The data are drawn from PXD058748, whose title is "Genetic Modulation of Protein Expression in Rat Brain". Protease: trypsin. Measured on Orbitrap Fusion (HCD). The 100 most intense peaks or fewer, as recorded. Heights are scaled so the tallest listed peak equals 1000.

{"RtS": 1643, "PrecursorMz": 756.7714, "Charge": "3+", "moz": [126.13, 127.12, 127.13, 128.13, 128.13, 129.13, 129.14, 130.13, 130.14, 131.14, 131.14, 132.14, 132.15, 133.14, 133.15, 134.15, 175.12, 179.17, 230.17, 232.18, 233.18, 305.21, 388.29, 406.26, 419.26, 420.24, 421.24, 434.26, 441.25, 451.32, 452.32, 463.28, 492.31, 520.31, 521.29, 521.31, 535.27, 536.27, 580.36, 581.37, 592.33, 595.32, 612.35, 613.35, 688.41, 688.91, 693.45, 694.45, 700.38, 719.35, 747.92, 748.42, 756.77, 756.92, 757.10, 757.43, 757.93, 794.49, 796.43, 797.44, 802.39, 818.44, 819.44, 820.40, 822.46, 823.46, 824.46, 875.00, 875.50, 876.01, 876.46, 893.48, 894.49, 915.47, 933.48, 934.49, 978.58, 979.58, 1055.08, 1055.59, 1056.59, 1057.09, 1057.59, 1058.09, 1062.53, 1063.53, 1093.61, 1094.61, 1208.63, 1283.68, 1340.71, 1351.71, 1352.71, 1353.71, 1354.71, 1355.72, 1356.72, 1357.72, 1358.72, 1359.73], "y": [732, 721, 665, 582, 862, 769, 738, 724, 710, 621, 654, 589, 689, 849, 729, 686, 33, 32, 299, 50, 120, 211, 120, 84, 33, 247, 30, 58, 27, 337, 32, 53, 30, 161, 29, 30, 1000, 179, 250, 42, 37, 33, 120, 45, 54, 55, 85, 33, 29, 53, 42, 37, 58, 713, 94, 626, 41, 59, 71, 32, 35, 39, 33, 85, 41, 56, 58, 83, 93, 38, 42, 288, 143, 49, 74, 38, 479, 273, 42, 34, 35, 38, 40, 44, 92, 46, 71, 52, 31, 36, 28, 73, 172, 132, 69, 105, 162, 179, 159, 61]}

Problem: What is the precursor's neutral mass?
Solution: A neutral mass of 2267.292 Da follows from (m/z − 1.00728) × 3.

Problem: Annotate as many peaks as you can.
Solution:
  126.13 reporter ion
  127.12 reporter ion
  127.13 reporter ion
  128.13 reporter ion
  128.13 reporter ion
  129.13 reporter ion
  129.14 reporter ion
  130.13 reporter ion
  130.14 reporter ion
  131.14 reporter ion
  131.14 reporter ion
  132.14 reporter ion
  132.15 reporter ion
  133.14 reporter ion
  133.15 reporter ion
  134.15 reporter ion
  175.12 y1
  305.21 tag ion
  406.26 b1
  492.31 a2
  520.31 b2
  521.31 b2+i
  595.32 y6-NH3
  612.35 y6
  613.35 y6+i
  688.41 b7(2+)
  688.91 b7(2+)+i
  756.77 precursor(3+)
  757.10 precursor(3+)+i
  796.43 y8
  797.44 y8+i
  875.00 y14(2+)
  875.50 y14(2+)+i
  876.01 y14(2+)+2i
  876.46 y9-NH3
  893.48 y9
  894.49 y9+i

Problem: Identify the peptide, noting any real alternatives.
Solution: {"(tmtpro)-TNPPTQK(tmtpro)PPSPPVSGR": "99%"}
Apparently also in the isolation window: (tmtpro)-DDPSTIEK(tmtpro) (2+, m/z 756.92): y1 451.32, b2 535.27, y2 580.36, y3 693.45, b4 719.35, y4 794.49, b5 820.40, b6 933.48, y6 978.58, b7 1062.53, y7 1093.61